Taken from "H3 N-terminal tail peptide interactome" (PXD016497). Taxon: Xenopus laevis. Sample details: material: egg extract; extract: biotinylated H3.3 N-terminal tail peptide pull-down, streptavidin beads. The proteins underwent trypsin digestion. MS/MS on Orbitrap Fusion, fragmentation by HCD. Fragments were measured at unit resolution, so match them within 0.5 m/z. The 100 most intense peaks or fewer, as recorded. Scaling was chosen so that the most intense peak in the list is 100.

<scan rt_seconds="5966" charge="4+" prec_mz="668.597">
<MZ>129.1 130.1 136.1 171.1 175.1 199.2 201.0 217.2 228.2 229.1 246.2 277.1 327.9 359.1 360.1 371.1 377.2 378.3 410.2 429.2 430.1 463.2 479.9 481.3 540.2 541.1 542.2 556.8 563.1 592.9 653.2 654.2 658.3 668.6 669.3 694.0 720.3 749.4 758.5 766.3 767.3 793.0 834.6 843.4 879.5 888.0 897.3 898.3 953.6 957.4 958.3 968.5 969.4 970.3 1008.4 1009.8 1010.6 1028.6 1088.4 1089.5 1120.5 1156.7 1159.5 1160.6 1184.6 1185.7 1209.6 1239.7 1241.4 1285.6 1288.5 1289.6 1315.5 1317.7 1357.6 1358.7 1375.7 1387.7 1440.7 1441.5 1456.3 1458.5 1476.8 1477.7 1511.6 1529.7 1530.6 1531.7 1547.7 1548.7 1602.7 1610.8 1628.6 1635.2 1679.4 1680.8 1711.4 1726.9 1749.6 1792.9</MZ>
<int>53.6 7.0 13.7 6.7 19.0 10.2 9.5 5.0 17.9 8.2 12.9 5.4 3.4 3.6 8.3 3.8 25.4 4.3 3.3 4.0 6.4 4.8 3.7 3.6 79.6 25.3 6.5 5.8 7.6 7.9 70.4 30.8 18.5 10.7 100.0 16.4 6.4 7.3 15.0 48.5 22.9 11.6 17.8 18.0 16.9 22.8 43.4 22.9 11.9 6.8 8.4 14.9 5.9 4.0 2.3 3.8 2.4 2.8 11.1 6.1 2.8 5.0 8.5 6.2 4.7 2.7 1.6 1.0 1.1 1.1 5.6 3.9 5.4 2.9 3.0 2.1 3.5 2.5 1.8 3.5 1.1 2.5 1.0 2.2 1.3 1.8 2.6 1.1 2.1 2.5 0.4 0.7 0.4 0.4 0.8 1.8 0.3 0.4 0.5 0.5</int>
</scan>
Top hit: KVPALKDGDFLMAESTAMLLYMAR (confidence 99%)
Monoisotopic mass: 2670.3583 Da
Matched intensity: 58%
From protein: glutathione transferase (gstt1.L, Q6INS0)
Species: Xenopus laevis
Observed mass: 2670.359 Da
Residues the ladder does not order: K1-V2, P3-L11
Assigned peaks: y1 = 175.1; y2 = 246.2; y3 = 377.2; y4 = 540.2; y5 = 653.2; y6 = 766.3; y7 = 897.3; y8 = 968.5; y11 = 1285.6; b2 = 228.2; b11 = 1184.6; b11^2 = 592.9; b12 = 1315.5; b12^2 = 658.3; b13^2 = 694.0; b14^2 = 758.5; b15 = 1602.7; b17^2 = 888.0; b18^2 = 953.6; y3-H2O = 359.1; y3-NH3 = 360.1; b15-H2O^2 = 793.0; b16-H2O^2 = 843.4; a5 = 481.3; immonium Y = 136.1; y4 13C = 541.1; y5 13C = 654.2; y6 13C = 767.3; y7 13C = 898.3; y8 13C = 969.4; b11 13C = 1185.7